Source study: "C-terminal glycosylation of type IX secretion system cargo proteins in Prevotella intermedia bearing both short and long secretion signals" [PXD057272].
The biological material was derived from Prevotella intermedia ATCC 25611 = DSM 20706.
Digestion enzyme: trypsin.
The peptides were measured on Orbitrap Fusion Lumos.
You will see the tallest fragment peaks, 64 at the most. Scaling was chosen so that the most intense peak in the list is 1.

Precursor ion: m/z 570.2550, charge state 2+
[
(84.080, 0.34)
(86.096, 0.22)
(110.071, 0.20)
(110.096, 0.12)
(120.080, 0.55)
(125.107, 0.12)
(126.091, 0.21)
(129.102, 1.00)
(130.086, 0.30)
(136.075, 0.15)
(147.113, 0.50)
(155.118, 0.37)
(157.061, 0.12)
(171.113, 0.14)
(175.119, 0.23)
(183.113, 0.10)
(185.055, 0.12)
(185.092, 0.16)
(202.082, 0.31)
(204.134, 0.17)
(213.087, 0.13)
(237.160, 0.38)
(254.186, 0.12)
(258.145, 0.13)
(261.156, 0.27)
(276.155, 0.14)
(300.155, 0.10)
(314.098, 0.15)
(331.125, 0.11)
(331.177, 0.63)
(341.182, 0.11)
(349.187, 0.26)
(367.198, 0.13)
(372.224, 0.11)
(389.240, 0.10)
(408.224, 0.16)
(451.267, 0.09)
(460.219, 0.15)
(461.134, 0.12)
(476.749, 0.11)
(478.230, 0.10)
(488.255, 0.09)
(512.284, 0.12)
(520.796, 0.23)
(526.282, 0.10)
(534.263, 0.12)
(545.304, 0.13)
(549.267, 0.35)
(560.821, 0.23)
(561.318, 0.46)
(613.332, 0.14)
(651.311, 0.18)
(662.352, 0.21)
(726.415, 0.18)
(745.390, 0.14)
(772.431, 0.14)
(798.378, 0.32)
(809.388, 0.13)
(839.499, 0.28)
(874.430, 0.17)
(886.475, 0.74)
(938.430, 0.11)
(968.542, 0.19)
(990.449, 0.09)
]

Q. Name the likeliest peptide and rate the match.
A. SNEM[Oxidation]IAEW[Oxidation]K
Probability correct: 90%
Runners-up: nothing close

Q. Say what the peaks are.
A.
ion	m/z
imm(K-NH3)	84.080
imm(L/I)	86.096
y1-H2O	129.102
y1-NH3	130.086
y1	147.113
b2-NH3	185.055
b2	202.082
b3-NH3	314.098
b3	331.125
y2-H2O	331.177
y2	349.187
y3-H2O	460.219
b4-NH3	461.134
y3	478.230
y4	549.267
y5	662.352
y6-CH4SO	745.390
y6	809.388
y7-CH4SO	874.430
y7	938.430

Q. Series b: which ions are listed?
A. b2 and b3.

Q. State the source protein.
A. Dipeptidase (CTM62_11175, A0A2G9IDE7), residues 477 to 485 (not unique: other genes encoding it, 11).

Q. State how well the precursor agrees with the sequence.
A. Against the calculated m/z of 570.2555, the error is -0.9 ppm.